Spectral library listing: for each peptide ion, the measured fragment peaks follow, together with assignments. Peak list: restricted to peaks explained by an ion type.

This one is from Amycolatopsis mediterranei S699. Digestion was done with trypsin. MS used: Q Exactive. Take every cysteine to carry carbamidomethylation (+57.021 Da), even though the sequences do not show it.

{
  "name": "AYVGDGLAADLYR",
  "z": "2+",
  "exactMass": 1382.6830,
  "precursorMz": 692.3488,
  "msms": [[129.102,68,"internal-VG-28"],[136.076,785,"imm Y"],[143.118,25,"internal-GL-28"],[157.097,21,"internal-VG"],[171.113,27,"internal-GL"],[175.119,117,"y(1)"],[207.112,828,"a(2)"],[230.076,15,"internal-GDG"],[235.107,741,"b(2)"],[235.143,63,"internal-YV-28"],[242.150,18,"internal-GLA"],[263.137,42,"internal-YV"],[272.124,59,"internal-VGD"],[321.159,20,"y(2)-17"],[334.175,43,"b(3)"],[338.182,23,"y(2)"],[343.158,18,"internal-GDGL"],[451.267,212,"y(3)"],[548.285,195,"y(4)-18"],[566.290,122,"y(4)"],[637.331,215,"y(5)"],[708.367,525,"y(6)"],[821.454,114,"y(7)"],[878.472,448,"y(8)"],[993.503,184,"y(9)"],[1032.507,26,"y(10)-18"],[1033.497,23,"y(10)-17"],[1050.519,999,"y(10)"],[1149.589,332,"y(11)"]]
}
Match probability: 99%

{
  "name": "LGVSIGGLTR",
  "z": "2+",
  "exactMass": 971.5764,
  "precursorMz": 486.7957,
  "msms": [[72.081,999,"imm V"],[86.097,692,"imm L/I"],[129.102,57,"internal-GV-28"],[143.117,57,"a(2)"],[157.097,32,"internal-GV"],[159.113,25,"internal-VS-28"],[171.112,254,"b(2)"],[173.128,77,"internal-SI-28"],[175.119,120,"y(1)"],[187.107,90,"internal-VS"],[187.143,12,"internal-LT-28"],[201.123,47,"internal-SI"],[215.138,22,"internal-LT"],[226.118,32,"internal-GVS-18"],[228.134,22,"internal-IGG"],[244.129,68,"internal-GVS"],[258.145,10,"internal-SIG"],[259.140,45,"y(2)-17"],[270.181,97,"b(3)"],[276.166,24,"y(2)"],[329.219,23,"a(4)"],[339.201,167,"b(4)-18"],[357.212,79,"b(4)"],[389.248,13,"y(3)"],[421.245,12,"y(9)-18^2"],[446.272,116,"y(4)"],[477.787,21,"precursor-18^2"],[503.292,906,"y(5)"],[616.376,338,"y(6)"],[685.395,30,"y(7)-18"],[703.407,968,"y(7)"],[802.476,113,"y(8)"],[859.497,303,"y(9)"]]
}
Match probability: 99%